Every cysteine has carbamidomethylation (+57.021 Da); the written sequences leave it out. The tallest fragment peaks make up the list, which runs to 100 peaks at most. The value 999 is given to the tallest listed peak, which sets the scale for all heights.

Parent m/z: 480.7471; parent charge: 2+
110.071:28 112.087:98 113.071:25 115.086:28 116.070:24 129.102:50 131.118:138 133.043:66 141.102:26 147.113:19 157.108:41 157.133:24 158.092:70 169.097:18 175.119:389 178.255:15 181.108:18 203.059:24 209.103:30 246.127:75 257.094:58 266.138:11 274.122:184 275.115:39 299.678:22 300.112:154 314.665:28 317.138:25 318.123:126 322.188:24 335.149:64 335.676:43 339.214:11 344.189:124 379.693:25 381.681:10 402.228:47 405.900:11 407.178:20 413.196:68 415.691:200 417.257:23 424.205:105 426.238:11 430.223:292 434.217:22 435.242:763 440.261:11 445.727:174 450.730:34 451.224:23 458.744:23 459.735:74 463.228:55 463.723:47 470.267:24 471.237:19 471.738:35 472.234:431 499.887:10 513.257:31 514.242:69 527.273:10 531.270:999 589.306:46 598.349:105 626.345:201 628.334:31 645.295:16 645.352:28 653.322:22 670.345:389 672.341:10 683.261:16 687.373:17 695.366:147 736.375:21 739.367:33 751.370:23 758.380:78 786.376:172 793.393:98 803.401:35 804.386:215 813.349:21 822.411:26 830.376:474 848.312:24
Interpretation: LCRPVCR
Confidence: firm
PTMs: only the fixed ones | Calculated monoisotopic mass: 959.4793 Da | Mass error: +0.3 ppm | Bond coverage: 6 of 6 | Observed mass: 959.480 Da | Peptide ends: one end was not made by the enzyme | Residues the ladder does not order: none
Identified fragments:
531.27,y4
830.38,y6-NH3
472.23,precursor-NH3++
175.12,y1
670.35,y5-NH3
430.22,b3
626.35,b5
415.69,y6-NH3++
274.12,b2
786.38,b6
318.12,y2-NH3
344.19,y5++
598.35,a5
424.21,y6++
112.09,Imm-R-NH3
758.38,a6
246.13,a2
158.09,y1-NH3
514.24,y4-NH3
413.20,b3-NH3
133.04,Imm-C(cam)
335.15,y2
402.23,a3
335.68,y5-NH3++
157.11,y1-H2O
471.74,precursor-H2O++
513.26,y4-H2O
317.14,y2-H2O
434.22,y3
687.37,y5
266.14,y4++
527.27,b4

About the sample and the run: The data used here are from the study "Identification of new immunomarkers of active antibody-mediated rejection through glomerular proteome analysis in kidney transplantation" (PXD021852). The origin of the sample is Homo sapiens. Digestion: trypsin. Acquired on Orbitrap Fusion Lumos.